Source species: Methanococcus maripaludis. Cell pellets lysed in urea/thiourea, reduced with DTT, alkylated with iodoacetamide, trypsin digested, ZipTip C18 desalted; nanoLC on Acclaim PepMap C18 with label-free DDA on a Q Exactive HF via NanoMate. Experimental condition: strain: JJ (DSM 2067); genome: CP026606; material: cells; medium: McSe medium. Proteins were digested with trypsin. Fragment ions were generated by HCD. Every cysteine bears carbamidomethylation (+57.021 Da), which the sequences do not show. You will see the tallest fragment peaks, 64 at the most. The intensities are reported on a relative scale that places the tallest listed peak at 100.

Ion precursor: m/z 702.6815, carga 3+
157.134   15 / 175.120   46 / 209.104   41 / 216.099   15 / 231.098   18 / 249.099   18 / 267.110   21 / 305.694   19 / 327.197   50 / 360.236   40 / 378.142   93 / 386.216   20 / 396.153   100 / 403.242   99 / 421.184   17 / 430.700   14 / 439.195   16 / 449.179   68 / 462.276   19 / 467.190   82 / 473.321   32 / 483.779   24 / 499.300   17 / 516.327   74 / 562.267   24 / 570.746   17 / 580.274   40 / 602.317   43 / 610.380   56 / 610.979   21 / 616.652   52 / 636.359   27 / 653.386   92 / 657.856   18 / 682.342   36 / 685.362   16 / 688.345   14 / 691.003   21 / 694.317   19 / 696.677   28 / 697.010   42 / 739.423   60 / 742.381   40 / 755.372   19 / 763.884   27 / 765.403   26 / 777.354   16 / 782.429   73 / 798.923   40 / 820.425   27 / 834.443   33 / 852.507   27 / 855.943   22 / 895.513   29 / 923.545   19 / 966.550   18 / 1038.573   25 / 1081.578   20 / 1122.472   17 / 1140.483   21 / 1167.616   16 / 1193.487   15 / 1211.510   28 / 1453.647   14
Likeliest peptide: EEHAINTTEDALEHIGK[Carbamyl]R (probable, 90%)
Modifications: carbamylation on K17 | Theoretical neutral mass: 2105.0138 Da | Mass error: +4.2 ppm | Intensity explained: 70% | Bonds covered: 13 of 17 | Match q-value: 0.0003 | Residues whose order the peaks leave open: T7-E9, G16-K17
Identified fragments:
| m/z | ion |
|---|---|
| 175.12 | y1 |
| 209.10 | internal HA |
| 216.10 | internal NT |
| 231.10 | a2 |
| 249.10 | internal EH-H2O |
| 267.11 | internal EH |
| 327.20 | y5++ |
| 378.14 | b3-H2O |
| 386.22 | y3-NH3 |
| 396.15 | b3 |
| 403.24 | y3 |
| 439.20 | a4 |
| 449.18 | b4-H2O |
| 467.19 | b4 |
| 483.78 | y8++ |
| 499.30 | y4-NH3 |
| 516.33 | y4 |
| 562.27 | b5-H2O |
| 570.75 | b10++ |
| 580.27 | b5 |
| 616.65 | y16+++ |
| 636.36 | y5-NH3 |
| 653.39 | y5 |
| 694.32 | b6 |
| 696.68 | precursor-H2O+++ |
| 697.01 | precursor-NH3+++ |
| 755.37 | y13-NH3++ |
| 763.88 | y13++ |
| 765.40 | y6-NH3 |
| 777.35 | b7-H2O |
| 782.43 | y6 |
| 820.43 | y14++ |
| 855.94 | y15++ |
| 895.51 | y7 |
| 966.55 | y8 |
| 1081.58 | y9 |
| 1122.47 | b10-H2O |
| 1140.48 | b10 |
| 1211.51 | b11 |
| 1453.65 | b13 |